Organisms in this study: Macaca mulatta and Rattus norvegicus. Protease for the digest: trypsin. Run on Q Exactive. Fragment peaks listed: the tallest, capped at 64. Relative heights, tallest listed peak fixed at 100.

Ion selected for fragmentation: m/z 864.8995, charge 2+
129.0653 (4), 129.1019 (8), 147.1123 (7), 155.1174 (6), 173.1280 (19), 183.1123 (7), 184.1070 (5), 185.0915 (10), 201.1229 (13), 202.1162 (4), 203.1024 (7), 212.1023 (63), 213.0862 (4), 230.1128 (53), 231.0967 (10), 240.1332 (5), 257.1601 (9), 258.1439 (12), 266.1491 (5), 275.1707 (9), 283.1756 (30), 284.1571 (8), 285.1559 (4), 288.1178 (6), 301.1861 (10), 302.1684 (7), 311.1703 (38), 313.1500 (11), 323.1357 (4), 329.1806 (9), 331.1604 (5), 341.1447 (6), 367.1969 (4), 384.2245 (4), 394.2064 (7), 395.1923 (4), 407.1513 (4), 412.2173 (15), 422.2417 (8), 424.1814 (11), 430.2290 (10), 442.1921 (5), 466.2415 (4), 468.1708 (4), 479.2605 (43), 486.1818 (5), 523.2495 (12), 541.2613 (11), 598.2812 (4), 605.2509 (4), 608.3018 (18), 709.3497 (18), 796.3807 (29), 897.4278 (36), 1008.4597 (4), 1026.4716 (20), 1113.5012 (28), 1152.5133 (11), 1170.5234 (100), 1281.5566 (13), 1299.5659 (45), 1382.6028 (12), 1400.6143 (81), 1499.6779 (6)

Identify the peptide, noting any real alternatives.
GATVTEGSETSTEGFQK, near certain, 99%

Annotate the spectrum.
- b2, 129.0653
- y1-H2O, 129.1019
- y1, 147.1123
- TV-CO internal, 173.1280
- TV-H2O internal, 183.1123
- TV internal, 201.1229
- a3, 202.1162
- TE-CO internal, 203.1024
- b3-H2O, 212.1023
- TE-H2O internal, 213.0862
- b3, 230.1128
- TE internal, 231.0967
- y2-H2O, 257.1601
- y2-NH3, 258.1439
- y2, 275.1707
- TVT-H2O internal, 284.1571
- TEG internal, 288.1178
- a4, 301.1861
- TVT internal, 302.1684
- b4-H2O, 311.1703
- b4, 329.1806
- b5-H2O, 412.2173
- y3, 422.2417
- b5, 430.2290
- y4, 479.2605
- b6-H2O, 541.2613
- b7-H2O, 598.2812
- y5, 608.3018
- y6, 709.3497
- y7, 796.3807
- y8, 897.4278
- y9-H2O, 1008.4597
- y9, 1026.4716
- y10, 1113.5012
- y11-H2O, 1152.5133
- y11, 1170.5234
- y12-H2O, 1281.5566
- y12, 1299.5659
- y13-H2O, 1382.6028
- y13, 1400.6143
- y14, 1499.6779